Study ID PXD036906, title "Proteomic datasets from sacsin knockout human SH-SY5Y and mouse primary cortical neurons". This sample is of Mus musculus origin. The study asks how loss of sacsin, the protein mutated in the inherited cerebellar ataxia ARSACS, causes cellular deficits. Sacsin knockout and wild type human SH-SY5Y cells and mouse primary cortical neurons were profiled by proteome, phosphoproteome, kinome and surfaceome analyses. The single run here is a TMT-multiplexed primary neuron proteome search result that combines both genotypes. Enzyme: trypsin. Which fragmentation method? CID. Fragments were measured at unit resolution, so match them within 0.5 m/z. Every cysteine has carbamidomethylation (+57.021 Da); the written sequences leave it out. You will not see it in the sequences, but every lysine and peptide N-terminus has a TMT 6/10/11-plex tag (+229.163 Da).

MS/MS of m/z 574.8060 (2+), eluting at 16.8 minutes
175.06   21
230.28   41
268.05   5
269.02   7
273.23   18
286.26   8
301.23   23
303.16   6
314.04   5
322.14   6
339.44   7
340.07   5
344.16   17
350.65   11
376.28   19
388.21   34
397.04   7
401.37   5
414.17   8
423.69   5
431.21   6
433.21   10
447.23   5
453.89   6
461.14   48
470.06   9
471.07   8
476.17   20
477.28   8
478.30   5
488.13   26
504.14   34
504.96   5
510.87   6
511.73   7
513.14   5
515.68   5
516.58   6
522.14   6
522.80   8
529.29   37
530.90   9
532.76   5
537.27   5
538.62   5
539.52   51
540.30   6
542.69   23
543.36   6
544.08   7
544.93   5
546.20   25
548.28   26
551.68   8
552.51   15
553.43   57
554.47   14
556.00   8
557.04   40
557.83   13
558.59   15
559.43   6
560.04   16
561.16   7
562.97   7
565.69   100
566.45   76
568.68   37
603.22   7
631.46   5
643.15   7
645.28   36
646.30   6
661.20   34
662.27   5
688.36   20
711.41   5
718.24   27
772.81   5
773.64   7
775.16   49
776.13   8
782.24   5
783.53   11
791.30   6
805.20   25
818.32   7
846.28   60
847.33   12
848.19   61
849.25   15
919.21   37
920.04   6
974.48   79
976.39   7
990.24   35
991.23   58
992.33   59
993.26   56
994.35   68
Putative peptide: ACLSGGAQR (confidence 0.98)
Mods: only the fixed ones; Theoretical neutral mass: 1147.5971 Da; Precursor error: +0.3 ppm; Explained intensity: 34%; Cleavages seen: 7 of 8; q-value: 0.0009; From protein: Man(5)GlcNAc(2)-PP-dolichol translocation protein RFT1 (Rft1, Q8C3B8); Neutral mass: 1147.597 Da
Peak labels:
175.06  y1
273.23  a1
301.23  b1
303.16  y2
431.21  y4
433.21  a2
461.14  b2
488.13  y5
546.20  a3
565.69  precursor-H2O++
643.15  b4-H2O
661.20  b4
662.27  b4 M+1
688.36  y7
718.24  b5
775.16  b6
776.13  b6 M+1
818.32  a7
846.28  b7
847.33  b7 M+1
848.19  y8
849.25  y8 M+1
974.48  b8